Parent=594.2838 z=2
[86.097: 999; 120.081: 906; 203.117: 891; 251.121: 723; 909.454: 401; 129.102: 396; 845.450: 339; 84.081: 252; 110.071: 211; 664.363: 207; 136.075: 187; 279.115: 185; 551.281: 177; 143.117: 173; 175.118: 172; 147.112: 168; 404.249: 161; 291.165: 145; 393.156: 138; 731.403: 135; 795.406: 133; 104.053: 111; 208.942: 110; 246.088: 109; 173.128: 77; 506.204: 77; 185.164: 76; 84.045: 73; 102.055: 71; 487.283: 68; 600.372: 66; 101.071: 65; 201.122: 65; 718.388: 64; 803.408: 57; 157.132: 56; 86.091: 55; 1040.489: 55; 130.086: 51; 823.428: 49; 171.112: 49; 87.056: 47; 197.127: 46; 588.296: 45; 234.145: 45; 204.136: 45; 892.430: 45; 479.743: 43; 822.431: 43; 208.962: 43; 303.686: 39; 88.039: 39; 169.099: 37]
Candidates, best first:
1. FMNMLM[+15.9949]LSGK (prob. 0.99)
Molecular formula: C51H86N12O14S3 | Precursor mass error: -1.5 ppm | Matched intensity: 68% | Bond coverage: 9 of 9 | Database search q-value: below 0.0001
Matched peaks:
m/z 84.081: K-NH3 immonium
m/z 86.097: L/I immonium
m/z 87.056: N immonium
m/z 104.053: M immonium
m/z 120.081: F immonium
m/z 129.102: y1-H2O
m/z 130.086: y1-NH3
m/z 147.112: y1
m/z 173.128: int LS-CO
m/z 201.122: int LS
m/z 204.136: y2
m/z 246.088: int MN
m/z 251.121: a2
m/z 279.115: b2
m/z 291.165: y3
m/z 393.156: b3
m/z 404.249: y4
m/z 487.283: y5-CH4SO
m/z 506.204: int NMLM[+15.9949]
m/z 551.281: y5
m/z 600.372: y6-CH4SO
m/z 664.363: y6
m/z 795.406: y7
m/z 845.450: y8-CH4SO
m/z 892.430: y8-NH3
m/z 909.454: y8
m/z 1040.489: y9

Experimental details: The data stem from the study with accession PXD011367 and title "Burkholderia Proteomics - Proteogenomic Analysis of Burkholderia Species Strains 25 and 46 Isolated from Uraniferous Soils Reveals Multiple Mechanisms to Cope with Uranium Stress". Species of origin: Burkholderia sp. H5.7(2011). Conditions of this sample: strain: SRS-46; genome: SAMN08567954; material: cells; treatment: uranyl nitrate; dose: 1000 µM uranium; time: 1 day; medium: 4 M medium with 0.04% yeast extract. The protein sample was treated with trypsin for digestion. Instrument | Q Exactive.